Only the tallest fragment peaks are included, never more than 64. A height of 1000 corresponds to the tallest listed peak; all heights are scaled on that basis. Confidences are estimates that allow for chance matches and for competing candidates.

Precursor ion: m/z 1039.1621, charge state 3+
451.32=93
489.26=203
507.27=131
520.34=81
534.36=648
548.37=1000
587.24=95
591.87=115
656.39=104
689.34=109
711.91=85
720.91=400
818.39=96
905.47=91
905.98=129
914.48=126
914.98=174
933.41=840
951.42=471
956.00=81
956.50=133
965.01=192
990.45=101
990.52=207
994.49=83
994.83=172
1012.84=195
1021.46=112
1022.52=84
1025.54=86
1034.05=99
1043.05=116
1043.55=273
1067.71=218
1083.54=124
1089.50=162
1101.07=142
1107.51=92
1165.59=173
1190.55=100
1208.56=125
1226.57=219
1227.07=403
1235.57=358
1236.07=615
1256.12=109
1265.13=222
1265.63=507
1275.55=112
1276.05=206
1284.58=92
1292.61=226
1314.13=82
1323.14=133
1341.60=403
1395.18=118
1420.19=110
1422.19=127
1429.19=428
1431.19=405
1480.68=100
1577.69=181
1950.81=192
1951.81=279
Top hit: (tmtpro)-S(ph)DAEEDGVTGSQDEEDSK(tmtpro)PK(tmtpro)
Match probability: 85%
Alternative assignments: (tmtpro)-SDAEEDGVTGS(ph)QDEEDSK(tmtpro)PK(tmtpro) (prob. 10%)
Too few site-determining ions to place the modification firmly.
PTMs: a TMTpro tag on the N-terminus, phosphorylation on S1, a TMTpro tag on K18 and a TMTpro tag on K20
Error: -1.8 ppm
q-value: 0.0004
Species: Mus musculus
Measured neutral mass: 3114.464 Da
Assignments (first sequence): y(1) (451.32); b(2)-H3PO4 (489.26); internal-SK(tmtpro) (520.34); y(4)²⁺ (534.36); y(2) (548.37); b(2) (587.24); y(5)²⁺ (591.87); y(6)²⁺ (656.39); b(4)-H3PO4 (689.34); y(7)-H2O²⁺ (711.91); y(7)²⁺ (720.91); b(5)-H3PO4 (818.39); y(11)-H2O²⁺ (905.47); y(11)-NH3²⁺ (905.98); y(11)²⁺ (914.48); y(11)²⁺+i (914.98); b(6)-H3PO4 (933.41); y(12)-H2O²⁺ (956.00); y(12)-NH3²⁺ (956.50); y(12)²⁺ (965.01); y(14)-H2O²⁺ (1034.05); y(14)²⁺ (1043.05); y(14)²⁺+i (1043.55); y(4) (1067.71); b(8)-H3PO4 (1089.50); b(9)-H3PO4 (1190.55); b(18)-H3PO4²⁺ (1235.57); b(18)-H3PO4²⁺+i (1236.07); y(18)-H2O²⁺ (1256.12); y(18)²⁺ (1265.13); y(18)²⁺+i (1265.63); b(18)-H2O²⁺ (1275.55); b(18)-NH3²⁺ (1276.05); y(19)-NH3²⁺ (1314.13); b(13)-H3PO4 (1577.69); b(16)-H3PO4 (1950.81); b(16)-H3PO4+i (1951.81)

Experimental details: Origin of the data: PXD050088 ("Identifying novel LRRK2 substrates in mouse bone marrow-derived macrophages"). In terms of species, the sample is from Mus musculus. Experimental condition: material: bone marrow-derived macrophages. The proteins were cleaved with trypsin. Data were collected with CID fragmentation on Orbitrap Eclipse.